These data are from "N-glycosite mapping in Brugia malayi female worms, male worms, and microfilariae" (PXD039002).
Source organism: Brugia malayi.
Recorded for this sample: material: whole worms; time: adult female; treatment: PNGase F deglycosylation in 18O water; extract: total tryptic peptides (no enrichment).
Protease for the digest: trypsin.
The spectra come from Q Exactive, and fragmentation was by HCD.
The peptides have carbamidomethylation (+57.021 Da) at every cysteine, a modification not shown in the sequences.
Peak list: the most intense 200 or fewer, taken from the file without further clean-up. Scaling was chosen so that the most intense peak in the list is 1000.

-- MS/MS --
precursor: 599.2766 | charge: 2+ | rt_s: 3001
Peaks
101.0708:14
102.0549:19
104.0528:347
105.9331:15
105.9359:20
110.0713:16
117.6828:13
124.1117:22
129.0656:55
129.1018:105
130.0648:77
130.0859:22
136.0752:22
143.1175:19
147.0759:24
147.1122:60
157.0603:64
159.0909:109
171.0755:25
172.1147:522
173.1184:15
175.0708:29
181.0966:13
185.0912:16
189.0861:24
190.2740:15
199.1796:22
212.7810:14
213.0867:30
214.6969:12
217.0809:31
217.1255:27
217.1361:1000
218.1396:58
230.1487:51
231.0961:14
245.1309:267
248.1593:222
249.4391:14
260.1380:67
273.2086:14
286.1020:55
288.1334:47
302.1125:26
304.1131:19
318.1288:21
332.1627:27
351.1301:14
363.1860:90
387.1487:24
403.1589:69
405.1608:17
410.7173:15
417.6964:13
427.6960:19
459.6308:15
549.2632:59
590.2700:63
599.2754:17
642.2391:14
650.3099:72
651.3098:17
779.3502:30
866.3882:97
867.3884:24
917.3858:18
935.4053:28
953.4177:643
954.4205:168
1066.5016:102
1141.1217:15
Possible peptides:
  MLSSETWDTK (0.99)
Mods: none | Calculated mass: 1196.5383 Da | Precursor error: +0.3 ppm | Cleavages seen: 9 of 9 | Order not fixed by the main ion series: none
Identified fragments: 147.1122: y1 | 248.1593: y2 | 363.1860: y3 | 549.2632: y4 | 650.3099: y5 | 779.3502: y6 | 866.3882: y7 | 953.4177: y8 | 1066.5016: y9 | 245.1309: b2 | 332.1627: b3 | 129.1018: y1-H2O | 130.0859: y1-NH3 | 230.1487: y2-H2O | 935.4053: y8-H2O | 217.1361: a2 | 590.2700: precursor-H2O 2+ | 599.2754: precursor 2+ | 147.0759: internal SS-CO | 157.0603: internal SS-H2O | 175.0708: internal SS | 189.0861: internal SE-CO | 213.0867: internal ET-H2O | 217.0809: internal SE | 231.0961: internal ET | 260.1380: internal TW-CO | 286.1020: internal SSE-H2O | 288.1334: internal TW | 302.1125: internal WD | 304.1131: internal SSE | 318.1288: internal SET | 403.1589: internal TWD | 405.1608: internal SSET | 102.0549: immonium E | 104.0528: immonium M | 159.0909: immonium W | 218.1396: a2 isotope | 651.3098: y5 isotope | 867.3884: y7 isotope | 954.4205: y8 isotope